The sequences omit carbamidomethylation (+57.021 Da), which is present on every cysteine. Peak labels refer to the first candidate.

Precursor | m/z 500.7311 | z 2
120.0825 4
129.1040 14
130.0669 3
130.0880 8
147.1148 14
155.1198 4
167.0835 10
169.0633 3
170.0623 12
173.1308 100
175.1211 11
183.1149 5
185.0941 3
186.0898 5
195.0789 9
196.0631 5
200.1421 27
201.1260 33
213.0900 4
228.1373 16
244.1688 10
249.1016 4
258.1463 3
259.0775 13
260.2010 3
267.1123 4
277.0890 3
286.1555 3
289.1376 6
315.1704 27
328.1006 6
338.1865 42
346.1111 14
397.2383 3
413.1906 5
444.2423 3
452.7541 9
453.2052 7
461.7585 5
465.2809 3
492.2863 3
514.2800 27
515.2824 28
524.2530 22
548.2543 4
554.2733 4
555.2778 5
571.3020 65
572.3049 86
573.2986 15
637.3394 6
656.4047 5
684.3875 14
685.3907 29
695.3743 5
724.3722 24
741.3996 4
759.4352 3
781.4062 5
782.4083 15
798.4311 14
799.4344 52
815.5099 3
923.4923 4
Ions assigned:
  175.1211 y1
  338.1865 y2
  524.2530 y4
  637.3394 y5
  724.3722 y6
  277.0890 b2
  213.0900 b2-CH4SO
  259.0775 b2-H2O
  346.1111 b3-H2O
What it could be:
1) EM(+15.99)SLADYR	firm
Modifications: oxidation on M2; Molecular formula: C41H65N11O16S; Monoisotopic mass: 999.4331 Da; Precursor error: +14.5 ppm; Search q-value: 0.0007; Neutral mass: 999.448 Da
Probable co-eluting peptide: SLNLGPNQR (2+, m/z 499.78): b2 201.1260, b3 315.1704, y4 514.2800, y5 571.3020, y6 684.3875, y7 798.4311

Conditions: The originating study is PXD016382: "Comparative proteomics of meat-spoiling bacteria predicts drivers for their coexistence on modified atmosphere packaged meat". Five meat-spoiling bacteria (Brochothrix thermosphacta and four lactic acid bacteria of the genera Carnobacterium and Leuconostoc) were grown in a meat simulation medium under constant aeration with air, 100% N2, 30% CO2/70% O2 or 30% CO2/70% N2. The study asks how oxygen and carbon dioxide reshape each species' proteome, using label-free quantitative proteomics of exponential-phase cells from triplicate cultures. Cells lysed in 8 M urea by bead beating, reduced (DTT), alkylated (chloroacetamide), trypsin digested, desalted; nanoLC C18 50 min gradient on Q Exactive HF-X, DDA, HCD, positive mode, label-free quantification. Sample details: material: bacterial cells; medium: meat simulation medium; time: exponential growth phase. The digesting enzyme was trypsin. The instrument in this experiment was Q Exactive HF-X; ions were fragmented by HCD.